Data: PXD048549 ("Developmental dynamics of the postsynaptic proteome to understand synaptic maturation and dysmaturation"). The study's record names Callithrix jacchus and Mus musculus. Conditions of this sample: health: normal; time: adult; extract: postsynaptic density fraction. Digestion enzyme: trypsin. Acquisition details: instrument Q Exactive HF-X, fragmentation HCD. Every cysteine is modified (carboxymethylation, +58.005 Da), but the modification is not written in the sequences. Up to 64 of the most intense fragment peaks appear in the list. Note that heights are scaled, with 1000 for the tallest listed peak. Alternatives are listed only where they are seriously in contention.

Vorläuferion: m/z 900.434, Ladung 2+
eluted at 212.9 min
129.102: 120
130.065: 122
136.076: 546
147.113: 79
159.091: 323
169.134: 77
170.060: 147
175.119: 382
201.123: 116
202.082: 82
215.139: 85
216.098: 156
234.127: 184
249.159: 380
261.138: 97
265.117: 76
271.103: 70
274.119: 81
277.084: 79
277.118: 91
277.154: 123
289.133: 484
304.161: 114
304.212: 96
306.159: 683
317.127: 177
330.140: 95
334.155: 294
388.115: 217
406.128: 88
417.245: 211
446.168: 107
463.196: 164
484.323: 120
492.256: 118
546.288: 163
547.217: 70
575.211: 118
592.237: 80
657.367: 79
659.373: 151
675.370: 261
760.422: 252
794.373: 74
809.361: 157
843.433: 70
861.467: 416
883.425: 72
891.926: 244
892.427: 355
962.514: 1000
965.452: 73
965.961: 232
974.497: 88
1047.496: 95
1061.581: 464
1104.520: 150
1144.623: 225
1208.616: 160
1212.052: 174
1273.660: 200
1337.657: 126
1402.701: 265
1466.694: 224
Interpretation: WFEEM[+15.9949]VTTTLELER
Chance of being right: 99%
Bonds covered: 12 of 13 | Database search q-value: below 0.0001
Peak annotations: imm. W at 159.091, y1 at 175.119, int(VT) at 201.123, int(TL) at 215.139, int(EM[+15.9949]) at 277.084, int(FE) at 277.118, y2 at 304.161, a2 at 306.159, b2 at 334.155, int(EEM[+15.9949]-H2O) at 388.115, int(EEM[+15.9949]) at 406.128, y3 at 417.245, b3 at 463.196, y4 at 546.288, b4 at 592.237, y5 at 659.373, y6 at 760.422, y7 at 861.467, y8 at 962.514, y9 at 1061.581, y10-CH4SO at 1144.623, y10 at 1208.616, y11-CH4SO at 1273.660, y11 at 1337.657, y12-CH4SO at 1402.701, y12 at 1466.694